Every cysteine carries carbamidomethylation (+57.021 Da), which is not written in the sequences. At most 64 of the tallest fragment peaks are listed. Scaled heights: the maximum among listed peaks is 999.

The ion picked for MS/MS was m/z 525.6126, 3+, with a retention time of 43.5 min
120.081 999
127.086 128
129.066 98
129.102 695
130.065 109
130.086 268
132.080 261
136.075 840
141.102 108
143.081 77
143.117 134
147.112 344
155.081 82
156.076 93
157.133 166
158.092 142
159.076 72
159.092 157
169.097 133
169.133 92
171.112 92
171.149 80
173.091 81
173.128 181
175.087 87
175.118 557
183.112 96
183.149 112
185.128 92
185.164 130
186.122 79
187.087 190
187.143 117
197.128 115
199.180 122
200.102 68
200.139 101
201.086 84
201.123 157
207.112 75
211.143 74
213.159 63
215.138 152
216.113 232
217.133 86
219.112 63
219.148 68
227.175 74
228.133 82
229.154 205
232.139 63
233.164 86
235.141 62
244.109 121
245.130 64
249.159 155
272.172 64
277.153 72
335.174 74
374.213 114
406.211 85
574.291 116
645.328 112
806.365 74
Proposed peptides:
1. KSTPFAAQVAAEAAGR (0.90)
Mods: none; Formula: C68H111N21O22; Calculated monoisotopic mass: 1573.8213 Da; Error: -3.4 ppm; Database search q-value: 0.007; Residues whose order the peaks leave open: K1-T3, P4-V9, A11-E12
Peak annotations:
imm F 120.081
y1-NH3 158.092
b3^2 159.092
y1 175.118
internal AAG 200.102
y2 232.139
y4 374.213
y6 574.291
y7 645.328

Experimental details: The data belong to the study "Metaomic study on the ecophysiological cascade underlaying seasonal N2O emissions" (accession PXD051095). Peptides were generated by digestion with trypsin. Run on Q Exactive Plus, fragmented with HCD.